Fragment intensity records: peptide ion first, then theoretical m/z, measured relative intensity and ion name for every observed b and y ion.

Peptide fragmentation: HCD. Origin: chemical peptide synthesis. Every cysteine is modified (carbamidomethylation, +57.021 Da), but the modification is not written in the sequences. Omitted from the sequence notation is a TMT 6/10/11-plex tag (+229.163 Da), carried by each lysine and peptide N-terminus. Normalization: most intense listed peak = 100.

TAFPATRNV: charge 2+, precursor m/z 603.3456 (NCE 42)
118.086 (2.0) (y_1)
232.129 (9.0) (y_2)
329.188 (3.0) (y_6++)
331.218 (39.0) (b_1)
388.230 (6.0) (y_3)
402.255 (63.0) (b_2)
487.785 (19.0) (b_7++)
489.278 (4.0) (y_4)
544.806 (6.0) (b_8++)
549.323 (100.0) (b_3)
560.315 (3.0) (y_5)
646.376 (4.0) (b_4)
657.368 (22.0) (y_6)
717.413 (21.0) (b_5)
804.436 (8.0) (y_7)
818.461 (6.0) (b_6)
875.473 (10.0) (y_8)

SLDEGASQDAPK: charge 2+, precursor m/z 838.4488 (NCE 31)
317.202 (10.0) (b_1)
376.276 (14.0) (y_1)
430.286 (10.0) (b_2)
473.328 (60.0) (y_2)
544.366 (99.0) (y_3)
545.313 (45.0) (b_3)
659.393 (10.0) (y_4)
674.356 (18.0) (b_4)
731.377 (7.0) (b_5)
787.451 (5.0) (y_5)
802.414 (17.0) (b_6)
874.483 (12.0) (y_6)
889.446 (9.0) (b_7)
945.520 (4.0) (y_7)
1002.542 (15.0) (y_8)
1017.505 (7.0) (b_8)
1131.584 (27.0) (y_9)
1132.532 (100.0) (b_9)
1203.569 (29.0) (b_10)
1246.611 (8.0) (y_10)
1359.695 (4.0) (y_11)

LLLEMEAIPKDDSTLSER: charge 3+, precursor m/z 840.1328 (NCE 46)
175.119 (50.0) (y_1)
304.162 (7.0) (y_2)
343.254 (100.0) (b_1)
391.194 (8.0) (y_3)
456.338 (74.0) (b_2)
504.278 (6.0) (y_4)
569.422 (41.0) (b_3)
605.325 (4.0) (y_5)
688.865 (8.0) (y_10++)
692.357 (51.0) (y_6)
698.465 (75.0) (b_4)
745.407 (1.0) (y_11++)
807.384 (22.0) (y_7)
829.505 (24.0) (b_5)
845.446 (5.0) (y_13++)
922.411 (3.0) (y_8)
958.548 (29.0) (b_6)
1029.585 (8.0) (b_7)
1142.669 (2.0) (b_8)
1376.722 (4.0) (y_10)

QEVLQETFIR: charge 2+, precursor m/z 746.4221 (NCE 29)
175.119 (96.0) (y_1)
288.203 (4.0) (y_2)
358.229 (72.0) (b_1)
435.271 (5.0) (y_3)
487.271 (79.0) (b_2)
536.319 (100.0) (y_4)
586.340 (63.0) (b_3)
665.362 (15.0) (y_5)
699.424 (54.0) (b_4)
793.420 (26.0) (y_6)
827.482 (38.0) (b_5)
906.504 (54.0) (y_7)
956.525 (93.0) (b_6)
1005.573 (62.0) (y_8)
1057.573 (39.0) (b_7)
1134.615 (67.0) (y_9)
1204.641 (44.0) (b_8)
1317.725 (49.0) (b_9)